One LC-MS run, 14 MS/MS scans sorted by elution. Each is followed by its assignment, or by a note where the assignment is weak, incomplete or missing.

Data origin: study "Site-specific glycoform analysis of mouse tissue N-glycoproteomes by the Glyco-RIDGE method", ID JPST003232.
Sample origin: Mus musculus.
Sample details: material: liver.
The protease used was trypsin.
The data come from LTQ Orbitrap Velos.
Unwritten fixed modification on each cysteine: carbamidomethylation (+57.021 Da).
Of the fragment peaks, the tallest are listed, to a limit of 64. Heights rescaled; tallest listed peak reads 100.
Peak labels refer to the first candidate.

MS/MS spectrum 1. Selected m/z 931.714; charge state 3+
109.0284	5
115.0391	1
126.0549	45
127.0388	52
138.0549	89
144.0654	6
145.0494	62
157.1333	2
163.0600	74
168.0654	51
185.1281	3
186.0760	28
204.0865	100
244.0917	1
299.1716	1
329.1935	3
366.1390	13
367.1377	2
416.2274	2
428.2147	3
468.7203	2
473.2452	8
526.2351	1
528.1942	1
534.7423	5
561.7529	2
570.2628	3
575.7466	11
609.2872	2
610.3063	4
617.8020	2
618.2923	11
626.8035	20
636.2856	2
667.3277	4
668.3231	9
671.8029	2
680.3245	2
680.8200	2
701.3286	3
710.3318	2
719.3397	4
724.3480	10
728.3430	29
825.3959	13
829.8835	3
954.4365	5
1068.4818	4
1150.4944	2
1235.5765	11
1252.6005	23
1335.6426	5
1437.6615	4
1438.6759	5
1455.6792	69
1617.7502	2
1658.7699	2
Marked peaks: 329.1935 y3; 416.2274 y4; 473.2452 y5; 610.3063 y6; 667.3277 y7; 724.3480 y8; 825.3959 y9; 954.4365 y10; 1068.4818 y11; 534.7423 y11^2+; 570.2628 y12^2+; 185.1281 b2; 299.1716 b3; 428.2147 b4; 468.7203 y10-18^2+; 526.2351 y11-17^2+; 561.7529 y12-17^2+; 157.1333 a2; 138.0549 ox HexNAc fragment; 144.0654 ox HexNAc fragment; 168.0654 ox HexNAc-2H2O; 186.0760 ox HexNAc-H2O; 204.0865 ox HexNAc; 366.1390 ox HexHexNAc; 528.1942 ox Hex2HexNAc; 626.8035 Y0^2+; 728.3430 Y1^2+; 829.8835 Y2^2+; 1252.6005 Y0; 1455.6792 Y1; 1658.7699 Y2; 244.0917 internal NE
Candidate peptides:
1) IAN[+1540.5285]ETGGHGSGPR | probable, 90%
PTMs: an N-glycan of composition HexNAc2Hex7 on N3
Theoretical neutral mass: 2792.1241 Da
Cleavages seen: 10 of 12
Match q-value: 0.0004
Protein: Beta-glucuronidase (Gusb, P12265)
Location: 625-637
Organism: Mus musculus

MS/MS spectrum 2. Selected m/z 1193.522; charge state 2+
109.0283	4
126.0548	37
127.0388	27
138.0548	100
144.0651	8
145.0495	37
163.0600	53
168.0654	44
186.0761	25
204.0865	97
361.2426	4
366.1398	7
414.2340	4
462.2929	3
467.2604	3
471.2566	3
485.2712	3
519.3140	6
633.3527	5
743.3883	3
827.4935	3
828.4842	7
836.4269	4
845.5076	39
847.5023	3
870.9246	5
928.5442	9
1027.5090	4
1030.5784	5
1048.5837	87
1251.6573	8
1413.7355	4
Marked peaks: 361.2426 y3; 462.2929 y4; 519.3140 y5; 633.3527 y6; 485.2712 b5; 467.2604 b5-18; 138.0548 ox HexNAc fragment; 144.0651 ox HexNAc fragment; 168.0654 ox HexNAc-2H2O; 186.0761 ox HexNAc-H2O; 204.0865 ox HexNAc; 366.1398 ox HexHexNAc; 845.5076 Y0; 1048.5837 Y1; 1251.6573 Y2; 1413.7355 Y3
Candidate peptides:
1) IVN[+1540.5285]GTLTK | probable, 90%
PTMs: an N-glycan of composition HexNAc2Hex7 on N3
Theoretical neutral mass: 2385.0303 Da
Cleavages seen: 4 of 7
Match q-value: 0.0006
Protein: Vitamin K-dependent protein C (Proc, P33587)
Location: 212-219
Organism: Mus musculus

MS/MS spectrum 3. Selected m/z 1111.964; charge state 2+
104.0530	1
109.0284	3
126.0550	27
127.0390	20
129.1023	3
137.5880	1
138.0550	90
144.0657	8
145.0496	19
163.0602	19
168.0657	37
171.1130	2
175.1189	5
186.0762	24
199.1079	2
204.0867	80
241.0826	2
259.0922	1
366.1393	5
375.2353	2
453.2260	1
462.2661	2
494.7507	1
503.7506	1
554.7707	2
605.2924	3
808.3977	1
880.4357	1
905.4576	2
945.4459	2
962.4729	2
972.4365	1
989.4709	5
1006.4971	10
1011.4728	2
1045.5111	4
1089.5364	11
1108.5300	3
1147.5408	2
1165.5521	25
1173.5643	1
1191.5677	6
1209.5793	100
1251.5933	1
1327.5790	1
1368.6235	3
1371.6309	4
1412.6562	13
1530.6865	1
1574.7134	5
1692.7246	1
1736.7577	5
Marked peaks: 175.1189 y1; 375.2353 y3; 462.2661 y4; 808.3977 y7; 905.4576 y8; 453.2260 y8^2+; 199.1079 b2; 171.1130 a2; 138.0550 ox HexNAc fragment; 144.0657 ox HexNAc fragment; 168.0657 ox HexNAc-2H2O; 186.0762 ox HexNAc-H2O; 204.0867 ox HexNAc; 366.1393 ox HexHexNAc; 503.7506 Y0^2+; 605.2924 Y1^2+; 1006.4971 Y0; 1209.5793 Y1; 1412.6562 Y2; 1574.7134 Y3; 1736.7577 Y4; 104.0530 M immonium
Candidate peptides:
1) TPMTN[+1216.4229]SSIR | probable, 90%
PTMs: an N-glycan of composition HexNAc2Hex5 on N5
Theoretical neutral mass: 2221.9142 Da
Cleavages seen: 5 of 8
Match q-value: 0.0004
Protein: N-acetylglucosamine-6-sulfatase (Gns, Q8BFR4)
Location: 267-275
Organism: Mus musculus

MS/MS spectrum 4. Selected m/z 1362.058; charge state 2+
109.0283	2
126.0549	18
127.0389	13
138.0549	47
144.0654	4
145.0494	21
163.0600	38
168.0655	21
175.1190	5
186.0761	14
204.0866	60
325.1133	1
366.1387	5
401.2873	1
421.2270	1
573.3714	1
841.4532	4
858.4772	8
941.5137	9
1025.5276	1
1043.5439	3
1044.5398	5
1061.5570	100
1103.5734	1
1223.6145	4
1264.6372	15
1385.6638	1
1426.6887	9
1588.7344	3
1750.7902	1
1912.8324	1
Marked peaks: 175.1190 y1; 401.2873 y3; 573.3714 y5; 138.0549 ox HexNAc fragment; 144.0654 ox HexNAc fragment; 168.0655 ox HexNAc-2H2O; 186.0761 ox HexNAc-H2O; 204.0866 ox HexNAc; 366.1387 ox HexHexNAc; 858.4772 Y0; 1061.5570 Y1; 1264.6372 Y2; 1426.6887 Y3; 1588.7344 Y4; 1750.7902 Y5
Candidate peptides:
1) NGN[+1864.6342]ATLLR | probable, 90%
PTMs: an N-glycan of composition HexNAc2Hex9 on N3
Theoretical neutral mass: 2722.1061 Da
Cleavages seen: 3 of 7
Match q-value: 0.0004

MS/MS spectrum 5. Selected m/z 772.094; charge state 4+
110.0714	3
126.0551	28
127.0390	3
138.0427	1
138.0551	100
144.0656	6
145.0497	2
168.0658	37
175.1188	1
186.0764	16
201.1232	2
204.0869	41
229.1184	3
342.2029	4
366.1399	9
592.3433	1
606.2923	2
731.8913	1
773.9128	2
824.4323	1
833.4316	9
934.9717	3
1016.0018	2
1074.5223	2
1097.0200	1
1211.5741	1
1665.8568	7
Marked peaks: 175.1188 y1; 229.1184 b2; 342.2029 b3; 592.3433 b5; 201.1232 a2; 138.0551 ox HexNAc fragment; 144.0656 ox HexNAc fragment; 168.0658 ox HexNAc-2H2O; 186.0764 ox HexNAc-H2O; 204.0869 ox HexNAc; 366.1399 ox HexHexNAc; 731.8913 Y0^2+; 833.4316 Y1^2+; 934.9717 Y2^2+; 1016.0018 Y3^2+; 1097.0200 Y4^2+; 1665.8568 Y1; 110.0714 H immonium
Candidate peptides:
1) DIILHSTGHN[+1622.5816]ISR | probable, 90%
PTMs: an N-glycan of composition HexNAc4Hex5 on N10
Theoretical neutral mass: 3084.3504 Da
Cleavages seen: 4 of 12
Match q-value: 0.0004
Protein: Leucyl-cystinyl aminopeptidase (Lnpep, Q8C129)
Location: 206-218
Organism: Mus musculus

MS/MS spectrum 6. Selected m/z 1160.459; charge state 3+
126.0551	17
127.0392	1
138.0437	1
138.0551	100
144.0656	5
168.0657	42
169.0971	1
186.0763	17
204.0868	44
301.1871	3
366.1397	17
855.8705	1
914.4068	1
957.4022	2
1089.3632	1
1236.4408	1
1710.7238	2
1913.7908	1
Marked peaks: no assignments
Candidate peptides: unknown

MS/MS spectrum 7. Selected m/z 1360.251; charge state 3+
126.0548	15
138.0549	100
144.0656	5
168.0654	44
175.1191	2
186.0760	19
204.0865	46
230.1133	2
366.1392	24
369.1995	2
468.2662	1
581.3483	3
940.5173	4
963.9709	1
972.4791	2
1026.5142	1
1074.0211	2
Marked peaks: 175.1191 y1; 369.1995 y3; 468.2662 y4; 581.3483 y5; 1026.5142 y10; 230.1133 b2; 138.0549 ox HexNAc fragment; 144.0656 ox HexNAc fragment; 168.0654 ox HexNAc-2H2O; 186.0760 ox HexNAc-H2O; 204.0865 ox HexNAc; 366.1392 ox HexHexNAc; 972.4791 Y0^2+; 1074.0211 Y1^2+
Candidate peptides:
1) TQLTCSLNSSGVDIVGHR, glycosylated (about 2134 Da of glycan, composition uncertain), taking the precursor as the M+1 isotope peak | probable, 90%

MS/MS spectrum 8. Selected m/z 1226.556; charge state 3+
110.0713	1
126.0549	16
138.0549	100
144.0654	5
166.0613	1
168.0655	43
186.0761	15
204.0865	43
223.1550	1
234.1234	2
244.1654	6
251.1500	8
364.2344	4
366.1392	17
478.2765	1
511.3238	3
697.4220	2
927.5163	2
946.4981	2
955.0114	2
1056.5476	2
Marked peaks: 244.1654 y2; 511.3238 y5; 697.4220 y7; 927.5163 y9; 251.1500 b2; 364.2344 b3; 478.2765 b4; 223.1550 a2; 138.0549 ox HexNAc fragment; 144.0654 ox HexNAc fragment; 168.0655 ox HexNAc-2H2O; 186.0761 ox HexNAc-H2O; 204.0865 ox HexNAc; 366.1392 ox HexHexNAc; 955.0114 Y0^2+; 1056.5476 Y1^2+; 110.0713 H immonium
Candidate peptides:
1) LHINYNNLTESVGPLPK, glycosylated (about 1769 Da of glycan, composition uncertain) | probable, 90%

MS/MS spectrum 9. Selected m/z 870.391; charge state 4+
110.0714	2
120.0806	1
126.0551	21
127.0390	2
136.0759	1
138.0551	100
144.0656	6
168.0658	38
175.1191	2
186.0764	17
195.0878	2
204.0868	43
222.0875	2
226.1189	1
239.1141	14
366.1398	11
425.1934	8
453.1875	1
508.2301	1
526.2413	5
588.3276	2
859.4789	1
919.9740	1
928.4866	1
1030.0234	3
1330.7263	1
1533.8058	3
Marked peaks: 175.1191 y1; 588.3276 y4; 859.4789 y7; 1330.7263 y11; 239.1141 b2; 425.1934 b3; 526.2413 b4; 508.2301 b4-18; 138.0551 ox HexNAc fragment; 144.0656 ox HexNAc fragment; 168.0658 ox HexNAc-2H2O; 186.0764 ox HexNAc-H2O; 204.0868 ox HexNAc; 366.1398 ox HexHexNAc; 928.4866 Y0^2+; 1030.0234 Y1^2+; 110.0714 H immonium; 120.0806 F immonium; 136.0759 Y immonium
Candidate peptides:
1) THWTPFLN[+1622.5816]ASIHYIR | probable, 90%
PTMs: an N-glycan of composition HexNAc4Hex5 on N8
Theoretical neutral mass: 3477.5345 Da
Cleavages seen: 6 of 14
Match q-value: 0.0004
Protein: Phosphatidylinositol-glycan-specific phospholipase D (Gpld1, O70362)
Location: 87-101
Organism: Mus musculus

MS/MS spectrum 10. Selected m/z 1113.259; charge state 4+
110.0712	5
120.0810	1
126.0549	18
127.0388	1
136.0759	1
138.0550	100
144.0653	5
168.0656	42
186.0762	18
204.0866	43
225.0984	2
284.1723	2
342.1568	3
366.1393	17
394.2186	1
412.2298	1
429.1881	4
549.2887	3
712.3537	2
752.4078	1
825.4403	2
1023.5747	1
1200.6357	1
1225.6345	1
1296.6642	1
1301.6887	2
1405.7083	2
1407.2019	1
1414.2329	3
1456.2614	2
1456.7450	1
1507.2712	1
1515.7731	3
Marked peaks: 284.1723 y2; 412.2298 y3; 549.2887 y4; 712.3537 y5; 825.4403 y6; 1023.5747 y8; 1225.6345 y10; 1296.6642 y11; 342.1568 b3; 429.1881 b4; 752.4078 b7; 394.2186 y3-18; 138.0550 ox HexNAc fragment; 144.0653 ox HexNAc fragment; 168.0656 ox HexNAc-2H2O; 186.0762 ox HexNAc-H2O; 204.0866 ox HexNAc; 366.1393 ox HexHexNAc; 1414.2329 Y0^2+; 1515.7731 Y1^2+; 225.0984 internal HS; 110.0712 H immonium; 120.0810 F immonium; 136.0759 Y immonium
Candidate peptides:
1) FGHSPLINLTGGLSHASDVVLYHQHK carrying about 1623 Da of N-glycan of unsettled composition | probable, 90%

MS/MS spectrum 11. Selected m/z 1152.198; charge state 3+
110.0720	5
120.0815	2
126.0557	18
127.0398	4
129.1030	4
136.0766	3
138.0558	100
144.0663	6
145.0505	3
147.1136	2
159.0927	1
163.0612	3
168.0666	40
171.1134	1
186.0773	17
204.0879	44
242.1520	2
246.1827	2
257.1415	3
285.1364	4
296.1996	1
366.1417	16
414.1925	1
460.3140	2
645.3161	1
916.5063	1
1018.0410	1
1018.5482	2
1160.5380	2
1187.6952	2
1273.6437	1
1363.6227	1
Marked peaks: 147.1136 y1; 246.1827 y2; 460.3140 y4; 1187.6952 y11; 285.1364 b2; 645.3161 b5; 1160.5380 b10; 129.1030 y1-18; 414.1925 b3-18; 257.1415 a2; 138.0558 ox HexNAc fragment; 144.0663 ox HexNAc fragment; 168.0666 ox HexNAc-2H2O; 186.0773 ox HexNAc-H2O; 204.0879 ox HexNAc; 366.1417 ox HexHexNAc; 916.5063 Y0^2+; 1018.0410 Y1^2+; 110.0720 H immonium; 120.0815 F immonium; 1018.5482 Y1^2+ 13C
Candidate peptides:
1) HFFN[+1622.5816]VSDELALVTIVK | probable, 90%
PTMs: an N-glycan of composition HexNAc4Hex5 on N4
Theoretical neutral mass: 3453.5696 Da
Cleavages seen: 6 of 15
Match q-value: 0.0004
Protein: Integrin alpha-1 (Itga1, Q3V3R4)
Location: 338-353
Organism: Mus musculus

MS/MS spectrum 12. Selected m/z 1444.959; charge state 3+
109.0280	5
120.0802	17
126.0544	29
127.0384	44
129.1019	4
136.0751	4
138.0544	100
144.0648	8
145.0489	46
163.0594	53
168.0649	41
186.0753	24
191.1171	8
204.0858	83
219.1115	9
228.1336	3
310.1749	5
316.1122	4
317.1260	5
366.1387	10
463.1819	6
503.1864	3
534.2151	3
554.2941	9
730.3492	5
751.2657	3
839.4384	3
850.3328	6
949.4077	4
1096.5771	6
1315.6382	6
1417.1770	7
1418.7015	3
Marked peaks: 310.1749 y2; 554.2941 y4; 839.4384 y6; 1096.5771 y9; 219.1115 b2; 463.1819 b4; 534.2151 b5; 751.2657 b7; 850.3328 b8; 949.4077 b9; 129.1019 y1-18; 191.1171 a2; 138.0544 ox HexNAc fragment; 144.0648 ox HexNAc fragment; 168.0649 ox HexNAc-2H2O; 186.0753 ox HexNAc-H2O; 204.0858 ox HexNAc; 366.1387 ox HexHexNAc; 1315.6382 Y0^2+; 1417.1770 Y1^2+; 228.1336 internal VQ; 316.1122 internal AED; 317.1260 internal CGV; 120.0802 F immonium; 136.0751 Y immonium
Candidate peptides:
1) FAEDACGVVQVMLN[+1702.5813]GSLREPFYK | probable, 90%
PTMs: an N-glycan of composition HexNAc2Hex8 on N14
Theoretical neutral mass: 4331.8482 Da
Cleavages seen: 10 of 22
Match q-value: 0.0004
Protein: ADP-ribosyl cyclase/cyclic ADP-ribose hydrolase 1 (Cd38, P56528)
Location: 200-222
Organism: Mus musculus

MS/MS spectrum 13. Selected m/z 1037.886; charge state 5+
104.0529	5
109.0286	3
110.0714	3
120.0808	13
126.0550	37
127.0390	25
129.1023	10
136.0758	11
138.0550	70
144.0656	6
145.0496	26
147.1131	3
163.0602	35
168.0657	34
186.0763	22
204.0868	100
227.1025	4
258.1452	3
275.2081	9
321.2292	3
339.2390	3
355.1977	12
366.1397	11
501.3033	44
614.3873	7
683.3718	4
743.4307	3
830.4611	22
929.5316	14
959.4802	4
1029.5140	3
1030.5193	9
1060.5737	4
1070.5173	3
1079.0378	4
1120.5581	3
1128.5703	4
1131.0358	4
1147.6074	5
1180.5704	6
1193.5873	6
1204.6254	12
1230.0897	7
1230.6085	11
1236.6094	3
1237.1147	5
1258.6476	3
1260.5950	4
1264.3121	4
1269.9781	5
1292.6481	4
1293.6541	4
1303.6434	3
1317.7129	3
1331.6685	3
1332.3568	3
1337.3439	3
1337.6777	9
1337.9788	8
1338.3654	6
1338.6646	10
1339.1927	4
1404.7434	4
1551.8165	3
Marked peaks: no assignments
Candidate peptides: unassigned

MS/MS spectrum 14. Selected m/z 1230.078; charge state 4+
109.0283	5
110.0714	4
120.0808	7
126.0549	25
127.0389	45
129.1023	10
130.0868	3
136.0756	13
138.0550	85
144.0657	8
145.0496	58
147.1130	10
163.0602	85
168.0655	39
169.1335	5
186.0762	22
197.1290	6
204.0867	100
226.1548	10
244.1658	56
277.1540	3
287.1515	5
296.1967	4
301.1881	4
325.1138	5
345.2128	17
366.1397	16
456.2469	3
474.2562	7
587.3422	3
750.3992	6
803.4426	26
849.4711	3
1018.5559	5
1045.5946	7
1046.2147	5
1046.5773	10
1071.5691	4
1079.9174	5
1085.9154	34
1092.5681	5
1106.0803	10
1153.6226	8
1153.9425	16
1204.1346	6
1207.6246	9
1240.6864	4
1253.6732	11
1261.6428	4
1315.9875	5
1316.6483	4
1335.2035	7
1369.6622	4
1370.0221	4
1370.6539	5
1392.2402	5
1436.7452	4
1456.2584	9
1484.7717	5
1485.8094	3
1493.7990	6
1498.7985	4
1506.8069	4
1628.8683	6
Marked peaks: 147.1130 y1; 244.1658 y2; 345.2128 y3; 474.2562 y4; 587.3422 y5; 750.3992 y6; 849.4711 y7; 1045.5946 y9; 803.4426 b7; 129.1023 y1-18; 130.0868 y1-17; 226.1548 y2-18; 456.2469 y4-18; 287.1515 b2-17; 138.0550 ox HexNAc fragment; 144.0657 ox HexNAc fragment; 168.0655 ox HexNAc-2H2O; 186.0762 ox HexNAc-H2O; 204.0867 ox HexNAc; 366.1397 ox HexHexNAc; 1085.9154 Y1^3+; 1207.6246 Y3^3+; 1261.6428 Y4^3+; 169.1335 internal PV-28; 197.1290 internal PV; 277.1540 internal YI; 296.1967 internal PVV; 120.0808 F immonium; 136.0756 Y immonium
Candidate peptides:
1) FRVVSVDISFRPLN[+1864.6342]ETFPVVYIETPK | probable, 90%
PTMs: an N-glycan of composition HexNAc2Hex9 on N14
Theoretical neutral mass: 4916.2775 Da
Cleavages seen: 9 of 25
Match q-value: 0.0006
Protein: Pregnancy zone protein (Pzp, Q61838)
Location: 144-169
Organism: Mus musculus